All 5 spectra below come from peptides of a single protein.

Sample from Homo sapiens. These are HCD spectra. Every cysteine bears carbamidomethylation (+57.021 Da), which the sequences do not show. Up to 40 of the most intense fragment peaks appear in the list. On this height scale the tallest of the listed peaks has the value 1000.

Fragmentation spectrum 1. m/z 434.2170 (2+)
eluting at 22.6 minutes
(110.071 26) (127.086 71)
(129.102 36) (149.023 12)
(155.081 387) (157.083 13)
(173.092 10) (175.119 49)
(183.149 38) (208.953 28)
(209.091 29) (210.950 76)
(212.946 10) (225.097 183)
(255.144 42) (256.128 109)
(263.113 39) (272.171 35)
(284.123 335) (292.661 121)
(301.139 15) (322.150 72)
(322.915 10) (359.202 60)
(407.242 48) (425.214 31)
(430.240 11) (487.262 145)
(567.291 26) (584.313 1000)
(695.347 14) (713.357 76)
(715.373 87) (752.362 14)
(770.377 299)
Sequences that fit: {"PGEPGASPR": "high"}
Labelled peaks: y1 +R at 175.119 | y2 +P at 272.171 | y3 +S at 359.202 | y4 +A at 430.240 | y5 +G at 487.262 | y6 +P at 584.313 | y6^2 at 292.661 | y7 +E at 713.357 | y8 +G at 770.377 | b2 +PG at 155.081 | b3 +E at 284.123 | y2-17 at 255.144 | y6-17 at 567.291 | y7-18 at 695.347 | y8-18 at 752.362 | a2 at 127.086 | a3 at 256.128 | p-18^2 at 425.214

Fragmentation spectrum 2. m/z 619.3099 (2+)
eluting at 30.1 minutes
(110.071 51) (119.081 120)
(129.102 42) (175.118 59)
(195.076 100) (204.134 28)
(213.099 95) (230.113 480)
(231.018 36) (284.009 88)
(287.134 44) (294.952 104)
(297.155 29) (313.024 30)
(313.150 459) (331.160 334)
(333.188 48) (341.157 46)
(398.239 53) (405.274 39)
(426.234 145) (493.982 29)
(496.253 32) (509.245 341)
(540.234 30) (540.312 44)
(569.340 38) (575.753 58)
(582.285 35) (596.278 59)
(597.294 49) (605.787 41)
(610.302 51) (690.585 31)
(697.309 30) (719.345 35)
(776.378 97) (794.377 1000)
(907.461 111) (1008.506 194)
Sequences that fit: {"TQTLPTSPAGAHG": "high"}
Labelled peaks: y2 +HG at 213.099 | y4 +GA at 341.157 | y6 +PA at 509.245 | y7 +S at 596.278 | y9 +PT at 794.377 | y10 +L at 907.461 | y11 +T at 1008.506 | b2 +TQ at 230.113 | b3 +T at 331.160 | b3-18 at 313.150 | b4-18 at 426.234 | p-18^2 at 610.302 | PAGA internal at 297.155 | Imm-H at 110.071

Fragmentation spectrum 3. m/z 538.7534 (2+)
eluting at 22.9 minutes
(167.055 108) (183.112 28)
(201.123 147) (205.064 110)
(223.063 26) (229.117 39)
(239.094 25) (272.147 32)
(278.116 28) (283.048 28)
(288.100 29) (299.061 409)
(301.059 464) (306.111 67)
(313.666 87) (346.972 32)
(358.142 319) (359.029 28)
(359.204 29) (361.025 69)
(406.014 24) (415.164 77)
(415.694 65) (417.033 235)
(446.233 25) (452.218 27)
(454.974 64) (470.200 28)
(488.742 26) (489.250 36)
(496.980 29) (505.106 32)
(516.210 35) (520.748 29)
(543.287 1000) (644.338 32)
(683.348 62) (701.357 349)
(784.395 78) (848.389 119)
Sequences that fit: {"EVM(ox)GTPSSPR": "high"}
Labelled peaks: y3 +SPR at 359.204 | y4 +S at 446.233 | y5 +P at 543.287 | y5^2 at 272.147 | y6 +T at 644.338 | y7 +G at 701.357 | y8 +M(ox) at 848.389 | b2 +EV at 229.117 | y6-18^2 at 313.666 | y7-18 at 683.348 | y8-64 at 784.395 | y8-18^2 at 415.694 | b3-18 at 358.142 | b4-18 at 415.164 | b5-18 at 516.210 | a2 at 201.123 | M(ox)G internal at 205.064 | M(ox)GT-18 internal at 288.100 | M(ox)GT internal at 306.111

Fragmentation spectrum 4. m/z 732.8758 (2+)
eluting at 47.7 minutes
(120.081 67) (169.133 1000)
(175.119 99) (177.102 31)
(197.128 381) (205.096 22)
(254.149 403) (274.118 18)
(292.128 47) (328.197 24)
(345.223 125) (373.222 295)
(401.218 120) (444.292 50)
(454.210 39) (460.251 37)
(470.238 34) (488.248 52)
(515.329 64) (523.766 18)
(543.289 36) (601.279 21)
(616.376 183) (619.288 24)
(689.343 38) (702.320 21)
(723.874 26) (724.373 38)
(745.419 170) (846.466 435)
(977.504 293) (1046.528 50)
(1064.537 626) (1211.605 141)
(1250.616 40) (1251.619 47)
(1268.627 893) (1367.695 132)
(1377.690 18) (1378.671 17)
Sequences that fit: {"PVGFSMTETAVGIR": "high"}
Labelled peaks: y1 +R at 175.119 | y3 +GI at 345.223 | y4 +V at 444.292 | y5 +A at 515.329 | y6 +T at 616.376 | y7 +E at 745.419 | y8 +T at 846.466 | y9 +M at 977.504 | y10 +S at 1064.537 | y11 +F at 1211.605 | y12 +G at 1268.627 | y13 +V at 1367.695 | b2 +PV at 197.128 | b3 +G at 254.149 | b4 +F at 401.218 | b5 +S at 488.248 | b6 +M at 619.288 | y3-17 at 328.197 | y10-18 at 1046.528 | y10-18^2 at 523.766 | y12-18 at 1250.616 | b5-18 at 470.238 | b6-18 at 601.279 | b7-18 at 702.320 | a2 at 169.133 | a4 at 373.222 | a5 at 460.251 | p-18^2 at 723.874 | GF-28 internal at 177.102 | GF internal at 205.096 | GFS-18 internal at 274.118 | GFS internal at 292.128 | Imm-F at 120.081 | p-18^2 iso1 at 724.373 | y12-18 iso1 at 1251.619

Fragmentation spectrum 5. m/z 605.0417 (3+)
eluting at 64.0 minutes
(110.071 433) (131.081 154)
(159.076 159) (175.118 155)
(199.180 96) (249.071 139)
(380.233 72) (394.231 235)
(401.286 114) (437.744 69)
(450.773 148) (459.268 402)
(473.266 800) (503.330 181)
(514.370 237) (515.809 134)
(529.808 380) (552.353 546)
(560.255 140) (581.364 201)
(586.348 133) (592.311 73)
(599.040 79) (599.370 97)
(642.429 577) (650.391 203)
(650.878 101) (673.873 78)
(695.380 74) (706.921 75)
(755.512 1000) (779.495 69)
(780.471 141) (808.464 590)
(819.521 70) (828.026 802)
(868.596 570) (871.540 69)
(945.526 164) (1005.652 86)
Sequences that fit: {"ASPSRPVLHLLQLLLR": "high"}
Labelled peaks: y1 +R at 175.118 | y3 +LL at 401.286 | y4 +L at 514.370 | y5 +Q at 642.429 | y6 +L at 755.512 | y7 +L at 868.596 | y8 +H at 1005.652 | y8^2 at 503.330 | y13^2 at 779.495 | y14^2 +P at 828.026 | y14^3 at 552.353 | y15^2 +S at 871.540 | y15^3 at 581.364 | b2 +AS at 159.076 | b7 at 695.380 | b8 +L at 808.464 | b9 +H at 945.526 | b9^2 at 473.266 | b10^2 +L at 529.808 | b11^2 +L at 586.348 | b13^2 +QL at 706.921 | a2 at 131.081 | a8 at 780.471 | p-18^3 at 599.040 | p-17^3 at 599.370 | Imm-H at 110.071

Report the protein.
von Willebrand factor C and EGF domain-containing protein (VWCE, Q96DN2).

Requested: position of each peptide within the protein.
PVGFSMTETAVGIR (126-139), EVMGTPSSPR (363-372), ASPSRPVLHLLQLLLR (789-804), TQTLPTSPAGAHG (810-822), PGEPGASPR (835-843).

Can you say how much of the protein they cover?
Coverage 6% (62/955 residues).